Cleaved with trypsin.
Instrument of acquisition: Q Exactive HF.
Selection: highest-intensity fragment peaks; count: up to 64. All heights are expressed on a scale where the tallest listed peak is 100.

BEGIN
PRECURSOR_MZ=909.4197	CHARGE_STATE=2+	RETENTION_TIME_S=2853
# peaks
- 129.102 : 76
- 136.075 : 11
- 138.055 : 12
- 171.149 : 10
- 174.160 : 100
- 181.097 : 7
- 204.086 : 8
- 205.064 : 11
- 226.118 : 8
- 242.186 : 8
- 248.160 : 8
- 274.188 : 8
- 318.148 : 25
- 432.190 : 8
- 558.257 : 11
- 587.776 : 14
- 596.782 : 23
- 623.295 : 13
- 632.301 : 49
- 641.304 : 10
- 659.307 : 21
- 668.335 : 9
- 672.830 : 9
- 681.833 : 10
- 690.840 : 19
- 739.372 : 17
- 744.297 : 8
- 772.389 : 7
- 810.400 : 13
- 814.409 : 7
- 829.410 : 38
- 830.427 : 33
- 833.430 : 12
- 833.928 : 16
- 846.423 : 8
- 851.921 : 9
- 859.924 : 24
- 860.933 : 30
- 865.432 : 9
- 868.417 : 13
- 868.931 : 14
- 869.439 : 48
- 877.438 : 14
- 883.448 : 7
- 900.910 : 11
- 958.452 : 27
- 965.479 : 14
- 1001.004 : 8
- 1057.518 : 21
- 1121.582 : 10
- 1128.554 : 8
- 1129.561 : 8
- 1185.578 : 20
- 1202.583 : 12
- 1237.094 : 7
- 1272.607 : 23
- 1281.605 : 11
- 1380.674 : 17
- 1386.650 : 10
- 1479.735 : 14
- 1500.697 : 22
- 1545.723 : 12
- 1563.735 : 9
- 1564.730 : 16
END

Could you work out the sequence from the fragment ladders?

The precursor ion at m/z 909.4197 carries charge 2+, so its neutral mass is 1816.825 Da.

Start at 19.018 (water plus a proton) and follow the y series from the C-terminus:
y2 248.160: +229.142 = possibly K + T (order not shown)
y4 558.257: +310.097 = possibly M(+15.99) + Y (order not shown)
y5 659.307: +101.050 = T
y6 772.389: +113.082 = L/I
y7 829.410: +57.021 = G
y8 958.452: +129.042 = E
y9 1057.518: +99.066 = V
y10 1128.554: +71.036 = A
y11 1185.578: +57.024 = G
y12 1272.607: +87.029 = S
y13 1386.650: +114.043 = N
y14 1500.697: +114.047 = N
Gap from the last y ion to MH+: 317.14 = possibly M + W (order not shown)

b ions: N-terminus first, starting mass one proton (1.007):
b2 205.064: +204.057 = possibly G + M(+15.99) (order not shown)
b3 318.148: +113.084 = L/I
b4 432.190: +114.042 = N

The steps fix [204.057]LNNSGAVEGLT[310.097][229.142], where a mass stands for residues that they leave open. L = Leu or Ile.

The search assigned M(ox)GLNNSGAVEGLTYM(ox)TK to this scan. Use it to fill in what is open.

204.057 Da is M(ox)G, whose residues add up to 204.057.
310.097 Da is YM(ox), whose residues add up to 310.099.
229.142 Da is TK, whose residues add up to 229.143.
The whole peptide comes to 1816.834 Da, against 1816.825 measured.

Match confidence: secure, 99%
Fragment matches: 129.102 (y1-18) | 829.410 (y7) | 958.452 (y8) | 318.148 (b3) | 1272.607 (y12) | 1500.697 (y14) | 659.307 (y5) | 1057.518 (y9) | 1185.578 (y11) | 205.064 (b2) | 900.910 (precursor-17(2+)) | 136.075 (imm. Y) | 558.257 (y4) | 1386.650 (y13) | 1121.582 (y11-64) | 432.190 (b4) | 744.297 (b8-17) | 248.160 (y2) | 1129.561 (y10 13C) | 1128.554 (y10) | 772.389 (y6)